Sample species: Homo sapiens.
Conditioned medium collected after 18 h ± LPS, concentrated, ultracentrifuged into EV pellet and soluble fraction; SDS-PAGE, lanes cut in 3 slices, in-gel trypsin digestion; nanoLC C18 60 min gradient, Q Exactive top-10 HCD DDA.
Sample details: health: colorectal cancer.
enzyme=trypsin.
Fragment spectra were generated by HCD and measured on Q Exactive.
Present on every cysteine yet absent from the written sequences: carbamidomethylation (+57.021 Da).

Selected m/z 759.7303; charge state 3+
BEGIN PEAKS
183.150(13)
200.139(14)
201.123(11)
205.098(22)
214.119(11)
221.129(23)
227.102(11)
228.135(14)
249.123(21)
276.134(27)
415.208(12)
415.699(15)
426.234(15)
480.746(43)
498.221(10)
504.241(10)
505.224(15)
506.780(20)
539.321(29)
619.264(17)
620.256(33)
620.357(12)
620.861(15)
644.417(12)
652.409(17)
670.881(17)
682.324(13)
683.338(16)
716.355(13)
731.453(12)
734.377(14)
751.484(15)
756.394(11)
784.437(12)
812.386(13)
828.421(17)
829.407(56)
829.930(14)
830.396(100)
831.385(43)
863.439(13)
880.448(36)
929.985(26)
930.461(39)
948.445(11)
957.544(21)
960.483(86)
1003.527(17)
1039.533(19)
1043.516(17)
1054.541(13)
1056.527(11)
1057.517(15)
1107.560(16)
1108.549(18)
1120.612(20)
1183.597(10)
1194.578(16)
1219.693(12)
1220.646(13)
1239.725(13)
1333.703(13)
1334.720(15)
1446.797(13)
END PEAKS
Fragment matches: 734.377: y7+ | 863.439: y8+ +E | 960.483: y9+ +P | 480.746: y9++ | 1107.560: y10+ +F | 1194.578: y11+ +S | 426.234: b4+ | 539.321: b5+ +I | 652.409: b6+ +L | 751.484: b7+ +V | 214.119: AAA internal
Top hit: SPQLILVNM[+15.9949]ASFPECTAAAIK
ID confidence: good, 90%
Mods: oxidation on M9; Molecular formula: C100H165N25O31S2; Calculated mass: 2276.1545 Da; Mass error: +6.4 ppm; Bonds covered: 9 of 20; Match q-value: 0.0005; Protein's organism: Homo sapiens; Neutral mass: 2276.169 Da